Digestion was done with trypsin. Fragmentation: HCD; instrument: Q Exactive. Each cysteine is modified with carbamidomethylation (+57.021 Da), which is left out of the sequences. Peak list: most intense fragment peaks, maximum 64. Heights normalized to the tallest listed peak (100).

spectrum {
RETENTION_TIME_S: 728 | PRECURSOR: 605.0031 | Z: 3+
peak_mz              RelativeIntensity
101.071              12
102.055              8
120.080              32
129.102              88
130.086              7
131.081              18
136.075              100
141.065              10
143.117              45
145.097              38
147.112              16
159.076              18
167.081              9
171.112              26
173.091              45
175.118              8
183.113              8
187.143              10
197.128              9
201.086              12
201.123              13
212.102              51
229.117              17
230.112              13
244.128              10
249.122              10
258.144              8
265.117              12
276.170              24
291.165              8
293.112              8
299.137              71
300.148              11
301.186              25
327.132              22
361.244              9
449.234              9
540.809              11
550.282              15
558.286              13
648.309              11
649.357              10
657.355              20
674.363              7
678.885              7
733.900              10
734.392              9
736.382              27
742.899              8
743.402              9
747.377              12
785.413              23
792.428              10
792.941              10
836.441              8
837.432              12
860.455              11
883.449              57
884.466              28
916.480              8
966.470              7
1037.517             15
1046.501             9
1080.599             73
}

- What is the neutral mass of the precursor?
  1811.987 Da = 3 × (m/z − 1.00728).

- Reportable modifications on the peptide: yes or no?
  No modification to report.

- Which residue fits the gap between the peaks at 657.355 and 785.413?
  A gap of 128.058 fits glutamine (Q), residue mass 128.059.

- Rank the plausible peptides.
  * ASAVEFKPVVQVQEGPK - fairly high, 90%

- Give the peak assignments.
  147.112 = y1; 301.186 = y3; 558.286 = y5; 657.355 = y6; 785.413 = y7; 884.466 = y8; 1080.599 = y10; 540.809 = y10++; 742.899 = y13++; 792.428 = y14++; 159.076 = b2; 230.112 = b3; 129.102 = y1-H2O; 130.086 = y1-NH3; 733.900 = y13-H2O++; 734.392 = y13-NH3++; 141.065 = b2-H2O; 212.102 = b3-H2O; 131.081 = a2; 258.144 = internal-SAV; 101.071 = Imm-Q; 102.055 = Imm-E; 120.080 = Imm-F; 743.402 = y13++ iso1

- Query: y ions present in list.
  y1, y3, y5, y6, y7, y8, y10, y13 and y14.

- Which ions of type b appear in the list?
  b2 and b3.